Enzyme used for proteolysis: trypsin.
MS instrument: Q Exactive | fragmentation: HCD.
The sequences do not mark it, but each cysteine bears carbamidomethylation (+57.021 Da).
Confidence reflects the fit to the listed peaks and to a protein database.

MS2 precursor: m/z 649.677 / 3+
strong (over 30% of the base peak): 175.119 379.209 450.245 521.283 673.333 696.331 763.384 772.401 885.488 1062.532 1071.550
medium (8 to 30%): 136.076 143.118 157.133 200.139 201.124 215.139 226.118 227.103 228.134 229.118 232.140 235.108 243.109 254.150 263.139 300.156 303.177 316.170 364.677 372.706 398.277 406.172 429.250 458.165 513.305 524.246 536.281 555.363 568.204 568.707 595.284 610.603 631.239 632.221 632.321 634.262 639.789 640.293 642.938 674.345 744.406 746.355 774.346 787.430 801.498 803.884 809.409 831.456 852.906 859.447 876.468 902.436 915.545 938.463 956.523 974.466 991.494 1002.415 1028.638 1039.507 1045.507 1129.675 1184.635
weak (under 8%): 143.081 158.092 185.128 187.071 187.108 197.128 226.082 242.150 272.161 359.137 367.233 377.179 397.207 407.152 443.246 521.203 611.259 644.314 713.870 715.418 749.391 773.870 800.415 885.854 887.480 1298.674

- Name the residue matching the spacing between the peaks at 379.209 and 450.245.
  The residue mass of alanine (A) is 71.037, which matches the gap of 71.036.

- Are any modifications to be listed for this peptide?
  None to report.

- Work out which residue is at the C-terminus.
  Arginine, symbol R.

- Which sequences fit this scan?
  KLGVDCVIADINQAAFGR, very strong, 99%

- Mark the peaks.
  internal-AA 143.081
internal-IA-CO 157.133
y1-NH3 158.092
y1 175.119
internal-IA 185.128
internal-AD 187.071
internal-IN-CO 200.139
internal-DI-CO 201.124
internal-IN 228.134
internal-DI 229.118
y2 232.140
internal-NQ 243.109
internal-IAD 300.156
y3 379.209
b4 398.277
b8(2+) 443.246
y4 450.245
b5 513.305
y5 521.283
b10(2+) 536.281
y6-NH3 632.321
b6 673.333
b13(2+) 713.870
a7 744.406
y7-NH3 746.355
b14(2+) 749.391
y7 763.384
b7 772.401
y8-NH3 859.447
y8 876.468
b8 885.488
b9 956.523
y9-NH3 974.466
y9 991.494
y10-NH3 1045.507
y10 1062.532
b10 1071.550
b11 1184.635
b12 1298.674

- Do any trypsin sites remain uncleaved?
  1, after K1.

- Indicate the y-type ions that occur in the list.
  y1, y2, y3, y4, y5, y7, y8, y9 and y10.

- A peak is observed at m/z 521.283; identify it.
  m/z 521.283 is identified as y5, representing the last 5 residues (AAFGR), charge 1+.